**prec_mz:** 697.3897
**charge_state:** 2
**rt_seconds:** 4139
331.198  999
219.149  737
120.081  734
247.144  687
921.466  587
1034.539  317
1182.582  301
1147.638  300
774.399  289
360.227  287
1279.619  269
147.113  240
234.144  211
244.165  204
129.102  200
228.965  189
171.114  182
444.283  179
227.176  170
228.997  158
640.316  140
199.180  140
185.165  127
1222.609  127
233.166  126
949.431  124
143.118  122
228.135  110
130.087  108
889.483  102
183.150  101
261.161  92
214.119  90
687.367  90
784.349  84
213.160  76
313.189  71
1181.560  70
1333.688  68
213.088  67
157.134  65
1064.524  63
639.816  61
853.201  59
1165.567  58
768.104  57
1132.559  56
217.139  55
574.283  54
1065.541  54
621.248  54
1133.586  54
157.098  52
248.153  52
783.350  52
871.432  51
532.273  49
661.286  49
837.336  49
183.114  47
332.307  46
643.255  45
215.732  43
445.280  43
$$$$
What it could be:
  FVILFSLNESPK	99%
Modified residues: none
Theoretical neutral mass: 1392.7653 Da
Cleavages seen: 9 of 11
Measured neutral mass: 1392.765 Da
Annotation: 331.20 [y3], 219.15 [a2], 120.08 [F immonium], 247.14 [b2], 921.47 [y8], 1147.64 [y10], 774.40 [y7], 360.23 [b3], 147.11 [y1], 244.17 [y2], 129.10 [y1-H2O], 227.18 [int(IL)], 199.18 [int(IL-CO)], 185.17 [int(VI-CO)], 233.17 [int(LF-CO)], 228.14 [int(LN)], 130.09 [y1-NH3], 261.16 [int(LF)], 687.37 [y6], 213.16 [int(VI)], 313.19 [y3-H2O], 574.28 [y5], 1133.59 [b10-NH3]

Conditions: Sample details: organism: Metallosphaera javensis; material: whole cells; treatment: none (host monoculture). The digesting enzyme was trypsin. Instrument and fragmentation method: Orbitrap Exploris 480, HCD.